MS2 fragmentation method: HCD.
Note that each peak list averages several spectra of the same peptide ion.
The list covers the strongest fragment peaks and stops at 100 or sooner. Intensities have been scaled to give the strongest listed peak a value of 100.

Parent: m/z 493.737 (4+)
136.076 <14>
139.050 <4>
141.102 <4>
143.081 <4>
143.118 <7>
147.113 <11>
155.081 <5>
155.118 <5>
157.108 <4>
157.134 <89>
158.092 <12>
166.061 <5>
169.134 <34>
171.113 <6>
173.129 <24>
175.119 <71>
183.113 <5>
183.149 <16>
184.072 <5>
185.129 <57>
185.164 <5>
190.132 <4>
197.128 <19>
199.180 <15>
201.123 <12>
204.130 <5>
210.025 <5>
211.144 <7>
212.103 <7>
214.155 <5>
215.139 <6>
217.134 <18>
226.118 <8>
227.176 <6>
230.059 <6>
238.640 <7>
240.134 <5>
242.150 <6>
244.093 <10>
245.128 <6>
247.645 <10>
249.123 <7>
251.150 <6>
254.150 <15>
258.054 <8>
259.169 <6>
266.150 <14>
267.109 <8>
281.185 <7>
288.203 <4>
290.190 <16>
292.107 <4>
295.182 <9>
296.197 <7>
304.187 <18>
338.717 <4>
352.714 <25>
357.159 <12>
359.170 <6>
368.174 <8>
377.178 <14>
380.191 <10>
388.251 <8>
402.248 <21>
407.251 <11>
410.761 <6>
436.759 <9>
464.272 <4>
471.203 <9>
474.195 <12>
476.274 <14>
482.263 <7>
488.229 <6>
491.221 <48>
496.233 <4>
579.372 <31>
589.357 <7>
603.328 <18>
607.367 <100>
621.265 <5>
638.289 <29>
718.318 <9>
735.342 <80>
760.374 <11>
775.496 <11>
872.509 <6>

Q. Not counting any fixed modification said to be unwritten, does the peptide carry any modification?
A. Yes. Present: carbamidomethylation on C8 and carbamidomethylation on C10.

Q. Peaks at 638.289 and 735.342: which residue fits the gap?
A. The distance between the peaks is 97.053, which fits the residue mass of proline (P), 97.053.

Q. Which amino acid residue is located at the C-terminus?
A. Arginine, R.

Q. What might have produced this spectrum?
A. RLHSIPVC[+57.0215]NC[+57.0215]PFNSDR 99%

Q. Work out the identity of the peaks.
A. 157.11: y_1-18 | 158.09: y_1-17 | 169.13: PV-28 internal | 173.13: SI-28 internal | 175.12: y_1 | 183.11: SI-18 internal | 183.15: IP-28 internal | 197.13: PV internal | 201.12: SI internal | 204.13: b_3^2 | 211.14: IP internal | 217.13: PF-28 internal | 238.64: b_4-18^2 | 245.13: PF internal | 247.65: b_4^2 | 251.15: LH internal | 295.18: b_5-18^2 | 304.19: b_5^2 | 352.71: b_6^2 | 357.16: PVC[+57.0215] internal | 359.17: y_3-18 | 368.17: y_6^2 | 377.18: y_3 | 402.25: b_7^2 | 407.25: b_3 | 471.20: PVC[+57.0215]N internal | 474.20: y_4-17 | 476.27: b_4-18 | 482.26: b_8^2 | 491.22: y_4 | 579.37: a_5 | 589.36: b_5-18 | 607.37: b_5 | 621.27: y_5-17 | 638.29: y_5 | 718.32: y_6-17 | 735.34: y_6

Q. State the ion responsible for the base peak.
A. That peak, m/z 607.367, is b_5: the first 5 residues (RLHSI), charge 1+.

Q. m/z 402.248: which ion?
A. The peak at m/z 402.248 comes from b_7^2, that is, the first 7 residues (RLHSIPV), charge 2+.

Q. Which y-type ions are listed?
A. y1, y3, y4, y5 and y6.

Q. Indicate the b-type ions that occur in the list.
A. b3, b4, b5, b6, b7 and b8.